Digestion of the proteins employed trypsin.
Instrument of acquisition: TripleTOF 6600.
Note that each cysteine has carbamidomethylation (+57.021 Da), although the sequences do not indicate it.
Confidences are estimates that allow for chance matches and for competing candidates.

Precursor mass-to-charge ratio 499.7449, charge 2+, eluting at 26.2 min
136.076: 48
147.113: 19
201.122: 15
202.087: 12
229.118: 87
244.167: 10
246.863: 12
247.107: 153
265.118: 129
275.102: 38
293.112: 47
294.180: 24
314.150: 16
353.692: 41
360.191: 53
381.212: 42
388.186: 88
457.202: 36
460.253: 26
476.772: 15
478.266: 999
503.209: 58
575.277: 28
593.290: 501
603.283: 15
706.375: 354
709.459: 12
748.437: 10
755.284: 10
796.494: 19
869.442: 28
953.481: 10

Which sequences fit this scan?
1. EYIDPSFK 0.99

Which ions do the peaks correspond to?
136.076 immonium Y
147.113 y1
201.122 internal ID-CO
229.118 internal ID
265.118 a2
275.102 b2-H2O
293.112 b2
294.180 y2
353.692 y6^2+
381.212 y3
388.186 b3-H2O
460.253 y4-H2O
478.266 y4
503.209 b4-H2O
575.277 y5-H2O
593.290 y5
706.375 y6
869.442 y7

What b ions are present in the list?
b2.